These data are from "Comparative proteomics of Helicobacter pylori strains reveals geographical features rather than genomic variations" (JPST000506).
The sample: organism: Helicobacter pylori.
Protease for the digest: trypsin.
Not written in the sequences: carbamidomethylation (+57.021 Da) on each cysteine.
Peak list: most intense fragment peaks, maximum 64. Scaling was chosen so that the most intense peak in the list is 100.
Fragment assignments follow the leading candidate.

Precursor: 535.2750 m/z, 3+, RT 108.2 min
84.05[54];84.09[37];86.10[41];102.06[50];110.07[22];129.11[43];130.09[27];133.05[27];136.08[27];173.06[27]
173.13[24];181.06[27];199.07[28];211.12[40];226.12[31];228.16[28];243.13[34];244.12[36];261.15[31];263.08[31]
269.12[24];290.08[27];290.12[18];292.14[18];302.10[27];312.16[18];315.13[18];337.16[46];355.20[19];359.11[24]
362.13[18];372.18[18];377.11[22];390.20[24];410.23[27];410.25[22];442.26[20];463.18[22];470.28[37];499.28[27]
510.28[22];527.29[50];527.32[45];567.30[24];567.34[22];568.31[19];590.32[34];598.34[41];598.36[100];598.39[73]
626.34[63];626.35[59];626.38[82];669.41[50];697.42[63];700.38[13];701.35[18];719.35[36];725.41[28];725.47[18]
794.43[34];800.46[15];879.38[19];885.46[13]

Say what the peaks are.
y(2) (261.15), y(3) (390.20), y(5) (590.32), y(6) (719.35), y(7) (879.38), b(4) (470.28), b(5) (527.29), b(6) (626.35), b(8) (885.46), y(1)-NH3 (130.09), y(3)-H2O (372.18), y(4)-H2O²⁺ (243.13), y(6)-H2O (701.35)

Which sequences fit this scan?
ARIEGVVCESLENK (confidence 99%)

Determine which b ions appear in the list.
b4, b5, b6 and b8.

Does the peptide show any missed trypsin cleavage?
The missed-cleavage count is 1, with no cut after R2.

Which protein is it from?
Bifunctional diaminohydroxyphosphoribosylaminopyrimidine deaminase/5-amino-6-(5-phosphoribosylamino)uracil reductase (HGK51_07285, A0ABD7CE54, Helicobacter pylori), residues 147 to 160 (other genes whose proteins hold it: 2).

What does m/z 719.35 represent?
The ion observed at m/z 719.35 is y(6). It represents the last 6 residues (ESLENK), charge 1+.